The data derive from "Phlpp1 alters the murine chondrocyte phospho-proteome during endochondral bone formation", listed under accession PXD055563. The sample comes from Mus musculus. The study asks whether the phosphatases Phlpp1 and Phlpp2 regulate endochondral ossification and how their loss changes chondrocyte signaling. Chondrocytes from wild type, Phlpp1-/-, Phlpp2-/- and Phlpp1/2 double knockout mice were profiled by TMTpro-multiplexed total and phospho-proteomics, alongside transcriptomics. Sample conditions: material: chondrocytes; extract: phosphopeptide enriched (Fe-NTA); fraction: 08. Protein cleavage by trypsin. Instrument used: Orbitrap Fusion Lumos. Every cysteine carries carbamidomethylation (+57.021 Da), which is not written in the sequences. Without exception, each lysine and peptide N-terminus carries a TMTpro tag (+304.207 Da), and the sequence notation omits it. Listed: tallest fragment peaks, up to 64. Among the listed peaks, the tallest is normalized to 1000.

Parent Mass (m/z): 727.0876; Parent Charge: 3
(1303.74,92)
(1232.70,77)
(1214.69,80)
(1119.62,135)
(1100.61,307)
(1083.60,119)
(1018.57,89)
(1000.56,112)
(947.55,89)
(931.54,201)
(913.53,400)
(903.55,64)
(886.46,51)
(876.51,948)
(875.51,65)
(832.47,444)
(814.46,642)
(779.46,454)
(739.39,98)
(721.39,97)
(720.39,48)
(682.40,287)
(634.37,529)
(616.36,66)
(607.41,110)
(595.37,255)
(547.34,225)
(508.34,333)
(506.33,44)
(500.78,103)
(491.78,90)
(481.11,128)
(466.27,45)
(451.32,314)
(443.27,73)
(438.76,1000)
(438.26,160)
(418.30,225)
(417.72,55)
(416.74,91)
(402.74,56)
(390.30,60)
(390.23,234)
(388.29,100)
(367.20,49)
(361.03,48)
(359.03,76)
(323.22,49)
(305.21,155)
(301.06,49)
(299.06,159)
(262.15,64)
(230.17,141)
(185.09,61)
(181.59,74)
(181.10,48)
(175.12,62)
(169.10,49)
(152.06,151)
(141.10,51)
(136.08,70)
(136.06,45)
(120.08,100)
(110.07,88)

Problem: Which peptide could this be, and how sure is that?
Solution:
1. LESPTVSTLAPPSSGK - 99%

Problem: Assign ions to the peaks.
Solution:
AP-CO internal: 141.10
AP internal: 169.10
SP internal: 185.09
cleaved tag: 305.21
y5(2+): 390.23
a1: 390.30
b1: 418.30
y6(2+): 438.76
y1: 451.32
y2: 508.34
b2: 547.34
y3: 595.37
b3-H2O: 616.36
b3: 634.37
y4: 682.40
y5: 779.46
b5-H2O: 814.46
b5: 832.47
y6: 876.51
a6: 903.55
b6-H2O: 913.53
b6: 931.54
y7: 947.55
b7-H2O: 1000.56
b7: 1018.57
b8: 1119.62
b9-H2O: 1214.69
b9: 1232.70
b10: 1303.74

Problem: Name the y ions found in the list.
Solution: y1, y2, y3, y4, y5, y6 and y7.

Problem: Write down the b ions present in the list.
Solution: b1, b2, b3, b5, b6, b7, b8, b9 and b10.